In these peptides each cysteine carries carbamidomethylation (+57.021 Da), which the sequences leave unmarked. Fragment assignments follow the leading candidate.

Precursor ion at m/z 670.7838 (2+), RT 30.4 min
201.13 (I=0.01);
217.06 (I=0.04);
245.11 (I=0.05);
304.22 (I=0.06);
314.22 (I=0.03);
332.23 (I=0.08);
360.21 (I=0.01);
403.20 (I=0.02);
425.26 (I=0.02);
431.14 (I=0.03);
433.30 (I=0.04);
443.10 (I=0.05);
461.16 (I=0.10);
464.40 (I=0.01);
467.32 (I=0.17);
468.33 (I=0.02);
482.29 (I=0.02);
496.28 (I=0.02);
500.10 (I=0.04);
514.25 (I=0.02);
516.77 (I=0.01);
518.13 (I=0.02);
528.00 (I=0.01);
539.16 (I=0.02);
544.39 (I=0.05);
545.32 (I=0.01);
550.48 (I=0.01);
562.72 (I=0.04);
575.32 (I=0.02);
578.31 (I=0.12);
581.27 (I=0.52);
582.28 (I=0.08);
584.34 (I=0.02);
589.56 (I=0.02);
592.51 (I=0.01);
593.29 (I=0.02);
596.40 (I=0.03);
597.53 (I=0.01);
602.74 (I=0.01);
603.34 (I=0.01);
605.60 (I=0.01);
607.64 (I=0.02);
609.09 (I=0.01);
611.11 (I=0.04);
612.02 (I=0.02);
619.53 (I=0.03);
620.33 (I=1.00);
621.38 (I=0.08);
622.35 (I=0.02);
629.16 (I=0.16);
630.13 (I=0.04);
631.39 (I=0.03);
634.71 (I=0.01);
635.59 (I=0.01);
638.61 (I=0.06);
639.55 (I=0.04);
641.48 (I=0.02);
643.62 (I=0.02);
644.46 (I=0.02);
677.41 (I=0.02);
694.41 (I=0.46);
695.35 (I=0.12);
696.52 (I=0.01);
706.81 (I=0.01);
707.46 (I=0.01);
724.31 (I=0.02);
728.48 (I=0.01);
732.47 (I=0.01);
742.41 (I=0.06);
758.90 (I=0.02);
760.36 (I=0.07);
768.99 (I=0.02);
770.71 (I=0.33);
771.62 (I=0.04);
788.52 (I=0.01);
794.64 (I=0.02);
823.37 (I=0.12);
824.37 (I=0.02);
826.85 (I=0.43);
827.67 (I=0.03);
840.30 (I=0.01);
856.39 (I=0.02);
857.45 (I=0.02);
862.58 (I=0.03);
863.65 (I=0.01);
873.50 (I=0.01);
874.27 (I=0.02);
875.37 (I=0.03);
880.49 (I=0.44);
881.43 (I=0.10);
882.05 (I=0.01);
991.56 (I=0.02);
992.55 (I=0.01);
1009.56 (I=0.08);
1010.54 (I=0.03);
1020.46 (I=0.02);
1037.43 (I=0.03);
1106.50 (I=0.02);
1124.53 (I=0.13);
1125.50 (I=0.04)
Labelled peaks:
217.06	b2
314.22	b3-18
332.23	b3
433.30	a4
443.10	b4-18
461.16	b4
467.32	y3
468.33	y3+i
581.27	y4
582.28	y4+i
620.33	y10^2
629.16	b6-18
630.13	b6-18+i
694.41	y5
695.35	y5+i
742.41	b7-18
760.36	b7
823.37	y6
824.37	y6+i
856.39	b8-18
874.27	b8
880.49	y7
881.43	y7+i
991.56	y8-18
992.55	y8-18+i
1009.56	y8
1010.54	y8+i
1037.43	b9
1106.50	y9-18
1124.53	y9
1125.50	y9+i
Candidate: TDDEGEINYER (prob. 99%)
Molecular formula: C54H81N15O25
Calculated monoisotopic mass: 1339.5528 Da
Matched intensity: 64%
Neutral mass: 1339.553 Da

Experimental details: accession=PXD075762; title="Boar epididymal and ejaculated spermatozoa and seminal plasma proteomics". Sampled organism(s): Sus scrofa domesticus. SDS protein extraction, SDS-PAGE (4-20%) cut into 20 bands, in-gel digestion, C18 zip-tip cleanup; nanoLC (PepMap C18 50 cm, 90 min gradient) on LTQ Orbitrap Velos, positive DDA top-20 CID. Recorded for this sample: strain: Pietrain; material: ejaculated spermatozoa; health: mature fertile; fraction: gel band 3; extract: SDS extraction, SDS-PAGE in-gel tryptic digest. The protein sample was treated with trypsin for digestion. The fragmentation method was CID, and the measurements were made on LTQ Orbitrap Velos. Fragment m/z values are accurate only to about 0.5.